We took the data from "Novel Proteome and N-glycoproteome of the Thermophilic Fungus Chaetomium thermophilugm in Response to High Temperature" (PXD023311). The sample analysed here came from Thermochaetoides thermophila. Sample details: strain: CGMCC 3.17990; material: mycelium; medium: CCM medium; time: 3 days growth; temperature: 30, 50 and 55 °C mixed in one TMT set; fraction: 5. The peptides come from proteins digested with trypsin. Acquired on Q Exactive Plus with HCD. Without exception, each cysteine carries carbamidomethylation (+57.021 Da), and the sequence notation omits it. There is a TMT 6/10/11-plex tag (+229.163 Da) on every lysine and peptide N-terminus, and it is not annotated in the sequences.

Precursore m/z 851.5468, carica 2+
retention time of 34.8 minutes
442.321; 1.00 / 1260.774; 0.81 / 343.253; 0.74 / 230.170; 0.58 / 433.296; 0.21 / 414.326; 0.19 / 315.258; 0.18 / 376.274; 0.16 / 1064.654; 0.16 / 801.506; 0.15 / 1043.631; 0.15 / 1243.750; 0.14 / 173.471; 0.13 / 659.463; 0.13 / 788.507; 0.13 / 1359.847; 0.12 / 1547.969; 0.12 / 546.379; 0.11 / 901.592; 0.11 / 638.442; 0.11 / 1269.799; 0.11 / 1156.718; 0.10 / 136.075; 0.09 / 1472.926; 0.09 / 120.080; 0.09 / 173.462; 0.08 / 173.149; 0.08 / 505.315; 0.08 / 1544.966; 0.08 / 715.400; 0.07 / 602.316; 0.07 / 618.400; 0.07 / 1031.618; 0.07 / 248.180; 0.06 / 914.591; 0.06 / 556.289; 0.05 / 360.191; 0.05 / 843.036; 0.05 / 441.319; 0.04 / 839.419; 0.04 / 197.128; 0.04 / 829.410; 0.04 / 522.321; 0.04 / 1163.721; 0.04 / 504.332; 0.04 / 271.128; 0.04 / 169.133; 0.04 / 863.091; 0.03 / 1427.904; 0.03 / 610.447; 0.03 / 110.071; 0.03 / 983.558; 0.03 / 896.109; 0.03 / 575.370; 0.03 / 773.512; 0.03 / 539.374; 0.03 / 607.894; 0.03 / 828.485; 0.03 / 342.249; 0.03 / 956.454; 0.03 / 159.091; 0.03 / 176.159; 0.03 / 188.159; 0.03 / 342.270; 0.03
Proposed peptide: unassigned